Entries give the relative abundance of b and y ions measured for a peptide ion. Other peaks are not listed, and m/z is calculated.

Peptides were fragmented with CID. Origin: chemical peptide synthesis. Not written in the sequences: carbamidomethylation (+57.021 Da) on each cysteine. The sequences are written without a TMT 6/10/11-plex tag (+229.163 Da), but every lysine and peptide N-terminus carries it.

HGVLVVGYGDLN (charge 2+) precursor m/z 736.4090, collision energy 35
246.1448 2 y2
367.2291 3 b1
418.1932 5 y4
424.2506 1 b2
446.2843 11 b7^2
523.3190 8 b3
527.8160 10 b8^2
556.3267 6 b9^2
581.2566 5 y5
613.8402 100 b10^2
636.4031 24 b4
638.2780 22 y6
670.3822 52 b11^2
834.5399 36 b6
836.4149 10 y8
891.5613 8 b7
949.4989 2 y9
1054.6246 11 b8
1111.6461 3 b9
1226.6731 3 b10

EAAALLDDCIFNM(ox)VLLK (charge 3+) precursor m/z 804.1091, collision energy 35
359.2128 6 b1
376.2757 100 y1
430.2499 6 b2
481.7990 6 y6^2
489.3598 92 y2
501.2870 8 b3
555.3331 11 y7^2
572.3242 19 b4
602.4438 86 y3
685.4082 56 b5
691.8905 8 y9^2
701.5123 36 y4
749.4040 6 y10^2
848.5477 17 y5
863.4595 3 y12^2
913.5192 14 b7
962.5906 72 y6
1028.5461 11 b8
1109.6591 19 y7
1188.5768 11 b9
1301.6609 31 b10
1448.7292 19 b11
1562.7722 6 b12

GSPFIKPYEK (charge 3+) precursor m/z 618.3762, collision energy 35
287.1917 3 b1
374.2237 10 b2
376.2757 11 y1
505.3183 6 y2
544.8470 100 b6^2
561.8498 21 y5^2
593.3734 2 b7^2
668.3817 4 y3
674.9051 8 b8^2
691.9260 1 y7^2
731.4290 9 b5
739.4264 19 b9^2
740.4524 31 y8^2
765.4344 65 y4
783.9684 6 y9^2
1088.6869 3 b6
1122.6923 3 y5

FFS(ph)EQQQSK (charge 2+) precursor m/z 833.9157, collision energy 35
376.2757 39 y1
377.2386 32 b1
463.3078 37 y2
524.3070 44 b2
591.3663 41 y3
645.8000 92 y8^2
691.3054 1 b3
719.4249 40 y4
820.3480 11 b4
847.4835 41 y5
948.4066 22 b5
976.5261 100 y6
1076.4651 18 b6
1143.5244 24 y7
1204.5237 18 b7
1290.5929 8 y8
1291.5558 6 b8

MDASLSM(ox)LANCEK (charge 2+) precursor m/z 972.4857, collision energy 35
361.2107 9 b1
376.2757 100 y1
476.2376 70 b2
505.3183 9 y2
547.2748 13 b3
555.7779 1 y7^2
634.3068 29 b4
665.3490 16 y3
699.3519 7 y10^2
734.8705 1 y11^2
747.3909 33 b5
779.3919 31 y4
834.4229 21 b6
850.4290 31 y5
981.4583 7 b7
1094.5424 17 b8
1110.5485 7 y7
1165.5795 17 b9
1197.5806 26 y8
1279.6224 13 b10
1310.6646 13 y9
1397.6967 13 y10
1439.6531 16 b11
1468.7338 33 y11
1568.6957 23 b12
1583.7606 10 y12